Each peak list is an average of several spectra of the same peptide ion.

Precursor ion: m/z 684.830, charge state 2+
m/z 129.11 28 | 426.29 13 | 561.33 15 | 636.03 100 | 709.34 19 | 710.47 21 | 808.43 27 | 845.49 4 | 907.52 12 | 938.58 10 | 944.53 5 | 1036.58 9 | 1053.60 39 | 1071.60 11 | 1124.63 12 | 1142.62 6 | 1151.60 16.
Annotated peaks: 561.33 y5, 845.49 y8 +NAV, 944.53 y9 +V, 709.34 b6, 808.43 b7 +V, 907.52 b8 +V, 1036.58 b9 +E, 1151.60 b10 +D, 129.11 y1-H2O, 426.29 b4-H3PO4, 710.47 b7-H3PO4, 938.58 b9-H3PO4, 1053.60 b10-H3PO4, 1124.63 b11-H3PO4, 636.03 parent-H3PO4++
ID: T(ph)RSVNAVVEDAK 0.75 or TRS(ph)VNAVVEDAK 0.25
The site of the modification is ambiguous.

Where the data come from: The sample was taken from Zea mays. Ions fragmented via HCD. Expect fragment mass errors of up to 0.5 m/z.